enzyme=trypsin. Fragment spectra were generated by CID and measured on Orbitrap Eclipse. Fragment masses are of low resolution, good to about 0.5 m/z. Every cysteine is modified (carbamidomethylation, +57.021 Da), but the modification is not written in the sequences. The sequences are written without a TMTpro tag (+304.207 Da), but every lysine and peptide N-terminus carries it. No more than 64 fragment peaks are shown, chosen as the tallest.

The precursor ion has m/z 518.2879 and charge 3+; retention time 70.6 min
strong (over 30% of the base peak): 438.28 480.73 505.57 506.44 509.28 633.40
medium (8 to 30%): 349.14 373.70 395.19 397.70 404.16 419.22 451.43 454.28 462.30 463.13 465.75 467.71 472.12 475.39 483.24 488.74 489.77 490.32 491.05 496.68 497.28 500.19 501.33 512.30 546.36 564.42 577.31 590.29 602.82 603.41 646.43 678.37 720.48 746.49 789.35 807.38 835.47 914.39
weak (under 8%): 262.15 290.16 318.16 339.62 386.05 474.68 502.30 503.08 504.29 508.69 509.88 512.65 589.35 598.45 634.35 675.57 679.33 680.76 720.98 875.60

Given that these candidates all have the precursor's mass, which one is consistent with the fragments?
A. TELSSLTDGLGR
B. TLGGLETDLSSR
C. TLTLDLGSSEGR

It is B, TLGGLETDLSSR. The b and y ion matches total 1 for A, 11 for B and 1 for C.

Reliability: 0.99
Ion assignments:
262.15: y(2)
339.62: y(6)++
349.14: y(3)
404.16: y(7)++
438.28: b(6)++
462.30: y(4)
512.30: prec-H2O+++
546.36: b(8)++
577.31: y(5)
602.82: b(9)++
633.40: b(4)
634.35: b(4) M+1
646.43: b(10)++
678.37: y(6)
679.33: y(6) M+1
746.49: b(5)
807.38: y(7)
875.60: b(6)